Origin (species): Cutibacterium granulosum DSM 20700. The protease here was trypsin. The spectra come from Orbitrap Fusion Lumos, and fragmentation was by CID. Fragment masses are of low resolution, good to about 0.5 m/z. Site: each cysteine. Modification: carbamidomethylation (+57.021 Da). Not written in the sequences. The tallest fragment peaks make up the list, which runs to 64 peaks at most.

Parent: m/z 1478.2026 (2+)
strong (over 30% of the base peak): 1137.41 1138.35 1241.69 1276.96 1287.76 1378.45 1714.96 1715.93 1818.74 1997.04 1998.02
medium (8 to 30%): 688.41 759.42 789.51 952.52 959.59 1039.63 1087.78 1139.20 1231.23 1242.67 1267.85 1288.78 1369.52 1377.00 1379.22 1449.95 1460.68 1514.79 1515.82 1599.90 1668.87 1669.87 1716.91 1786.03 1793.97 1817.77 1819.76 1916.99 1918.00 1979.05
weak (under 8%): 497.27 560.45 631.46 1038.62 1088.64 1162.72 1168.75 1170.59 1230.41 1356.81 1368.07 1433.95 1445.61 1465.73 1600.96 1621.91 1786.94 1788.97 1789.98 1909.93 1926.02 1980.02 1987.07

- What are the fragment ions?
  560.45 = y5; 631.46 = y6; 688.41 = y7; 789.51 = y8; 952.52 = y9; 1039.63 = y10; 1170.59 = y11; 1241.69 = y12; 1668.87 = y16; 1926.02 = y18; 1997.04 = y19; 1378.45 = y26^2+; 959.59 = b9; 1287.76 = b12; 1599.90 = b15; 1714.96 = b16; 1786.03 = b17; 1916.99 = b18; 1377.00 = b26^2+; 1979.05 = y19-H2O; 1987.07 = b19-NH3; 1242.67 = y12 13C; 1288.78 = b12 13C; 1600.96 = b15 13C; 1669.87 = y16 13C; 1715.93 = b16 13C; 1786.94 = b17 13C; 1918.00 = b18 13C; 1998.02 = y19 13C

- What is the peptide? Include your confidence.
  VTPGGWVFDATRPTNDAMSYTGAQIDGK
Est. probability: 0.99
Alternative assignments: none close